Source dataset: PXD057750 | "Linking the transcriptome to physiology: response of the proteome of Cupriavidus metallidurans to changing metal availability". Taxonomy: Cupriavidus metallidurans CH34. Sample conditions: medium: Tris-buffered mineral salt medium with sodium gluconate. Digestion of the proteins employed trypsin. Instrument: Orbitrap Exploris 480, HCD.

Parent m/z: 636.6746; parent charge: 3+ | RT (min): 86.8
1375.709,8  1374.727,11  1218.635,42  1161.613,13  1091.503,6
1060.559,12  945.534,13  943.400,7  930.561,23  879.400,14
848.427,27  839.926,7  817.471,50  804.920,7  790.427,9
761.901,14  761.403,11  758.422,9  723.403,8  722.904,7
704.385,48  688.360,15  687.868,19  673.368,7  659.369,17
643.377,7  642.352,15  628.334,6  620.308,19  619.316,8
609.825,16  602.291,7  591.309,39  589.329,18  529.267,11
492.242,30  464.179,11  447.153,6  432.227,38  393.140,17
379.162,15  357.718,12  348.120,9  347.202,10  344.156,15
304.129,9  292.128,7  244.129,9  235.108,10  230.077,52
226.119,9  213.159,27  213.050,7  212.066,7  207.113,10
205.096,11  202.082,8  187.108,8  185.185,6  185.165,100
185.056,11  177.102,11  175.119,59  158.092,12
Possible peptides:
- VISSFGVGTDKLDLETAR (confidence 99%)
Molecular formula: C83H138N22O29 | Calculated monoisotopic mass: 1907.0000 Da | Precursor error: +1.0 ppm | Backbone bonds with an ion: 12 of 17 | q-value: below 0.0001 | Protein: 2-oxo-carboxylic acid reductase (Glyoxalate reductase) (2-ketoaldonate reductase) (gyaR, Q1LCJ3) | Location: 69-86 | Organism: Cupriavidus metallidurans
Assigned peaks:
158.092,y(1)-NH3
175.119,y(1)
177.102,int. FG-CO
185.165,a(2)
205.096,int. FG
207.113,int. SF-CO
213.159,b(2)
235.108,int. SF
244.129,int. DK
292.128,int. SFG
347.202,y(3)
379.162,int. SSFG
589.329,y(5)
591.309,b(6)
609.825,y(11)++
687.868,y(13)++
761.403,y(14)++
761.901,y(14)++ M+1
804.920,y(15)++
839.926,y(16)-NH3++
848.427,y(16)++
945.534,y(8)
1060.559,y(9)
1161.613,y(10)
1218.635,y(11)
1374.727,y(13)
Another precursor seems to contribute: DNYAVGDDKLLIVTTDR, 3+, precursor 636.66. Ions: b(2) 230.077, b(3) 393.140, b(4) 464.179, y(4) 492.242, y(8) 930.561, b(10) 1091.503